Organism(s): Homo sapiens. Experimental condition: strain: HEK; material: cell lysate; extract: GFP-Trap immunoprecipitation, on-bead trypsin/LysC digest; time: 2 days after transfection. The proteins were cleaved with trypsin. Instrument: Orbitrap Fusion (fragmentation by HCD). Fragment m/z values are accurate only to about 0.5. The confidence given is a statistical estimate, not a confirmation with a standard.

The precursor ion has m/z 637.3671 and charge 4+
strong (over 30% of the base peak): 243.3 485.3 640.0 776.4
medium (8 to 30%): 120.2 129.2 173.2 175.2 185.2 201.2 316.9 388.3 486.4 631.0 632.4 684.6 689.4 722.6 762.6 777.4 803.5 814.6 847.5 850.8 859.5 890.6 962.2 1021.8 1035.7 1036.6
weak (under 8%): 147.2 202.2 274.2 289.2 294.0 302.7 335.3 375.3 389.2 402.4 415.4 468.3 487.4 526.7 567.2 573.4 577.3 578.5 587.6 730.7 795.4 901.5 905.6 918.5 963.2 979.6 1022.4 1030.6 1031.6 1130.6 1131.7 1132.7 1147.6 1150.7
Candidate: KKDLFLDLIADVMFGVPSVIVAR (weak, 40%)
Peak annotations:
  485.3 b4
  243.3 b4^2+
  173.2 y3^2+
  486.4 b4 13C
  175.2 y1
  129.2 b2^2+
  632.4 b5
  120.2 imm. F
  316.9 b5^2+
  901.5 y17^2+
  468.3 b4-NH3